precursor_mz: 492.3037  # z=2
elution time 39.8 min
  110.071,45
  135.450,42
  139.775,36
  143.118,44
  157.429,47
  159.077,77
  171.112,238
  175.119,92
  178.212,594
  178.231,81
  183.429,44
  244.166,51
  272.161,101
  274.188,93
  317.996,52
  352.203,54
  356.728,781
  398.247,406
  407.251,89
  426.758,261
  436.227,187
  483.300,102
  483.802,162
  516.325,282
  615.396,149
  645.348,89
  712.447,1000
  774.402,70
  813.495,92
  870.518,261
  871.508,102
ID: IGTPVK(+114.04)VR
Estimated probability: 99%
Modified residues: a diglycine remnant of ubiquitin on K6
Formula: C43H78N14O12
Precursor error: +0.5 ppm
Matched intensity: 72%
Backbone bonds with an ion: 7 of 7
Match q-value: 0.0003
From protein: Heat shock protein 105 kDa (HSPH1, Q92598)
Taxon: Homo sapiens
Peaks accounted for: 712.447 y5, 356.728 y5(2+), 398.247 y6-H2O(2+), 516.325 y3, 870.518 y7, 426.758 y7-H2O(2+), 171.112 b2, 615.396 y4, 483.300 precursor-H2O(2+), 272.161 b3, 274.188 y2, 175.119 y1, 813.495 y6, 407.251 y6(2+), 159.077 GT internal, 244.166 a3, 143.118 a2

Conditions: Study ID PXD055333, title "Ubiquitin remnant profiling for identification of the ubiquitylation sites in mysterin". The sample was taken from Homo sapiens. Experimental condition: strain: HEK293T; material: cells; extract: K-ε-GG ubiquitin remnant peptide enrichment. Digestion enzyme: trypsin. Precursors were fragmented using HCD; instrument: Orbitrap Fusion Lumos.